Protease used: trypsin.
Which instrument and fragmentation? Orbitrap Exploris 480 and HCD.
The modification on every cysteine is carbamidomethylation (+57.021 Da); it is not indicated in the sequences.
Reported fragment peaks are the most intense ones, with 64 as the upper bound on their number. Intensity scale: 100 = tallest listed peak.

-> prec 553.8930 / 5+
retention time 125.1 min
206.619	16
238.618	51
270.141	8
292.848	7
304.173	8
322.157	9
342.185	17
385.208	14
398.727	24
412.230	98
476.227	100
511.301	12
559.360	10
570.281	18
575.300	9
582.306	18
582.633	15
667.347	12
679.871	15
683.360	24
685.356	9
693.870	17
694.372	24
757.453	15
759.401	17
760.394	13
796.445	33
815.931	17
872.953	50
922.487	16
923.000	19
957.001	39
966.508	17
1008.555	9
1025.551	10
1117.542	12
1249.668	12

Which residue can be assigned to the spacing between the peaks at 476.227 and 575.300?
A residue mass of 99.068, that of valine (V), matches the observed gap of 99.073.

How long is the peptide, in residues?
Number of residues: 23.

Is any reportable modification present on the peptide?
Yes, the peptide carries oxidation on M22.

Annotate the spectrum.
y2 +M(ox)R 322.16, y4 +PG 476.23, y4^2+ 238.62, y5 +V 575.30, y8 +SFL 922.49, b2 +FR 304.17, b4 +EH 570.28, b5 +I 683.36, b5^2+ 342.19, b6 +L 796.45, b6^2+ 398.73, b10 1249.67, b11^2+ +H 693.87, b12^2+ +M 759.40, b13^2+ +L 815.93, b14^2+ +N 872.95, b14^3+ 582.31, y4-CH4SO 412.23, y4-CH4SO^2+ 206.62, y5-CH4SO 511.30, b11-NH3^2+ 685.36, b16-H2O^2+ 957.00, b11^2+ isotope 694.37

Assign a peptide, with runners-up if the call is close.
FREHILPDQIHMLNVSFLVPGM(ox)R [0.99]

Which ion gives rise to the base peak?
The peak at m/z 476.227 is y4: the last 4 residues (PGMR), charge 1+.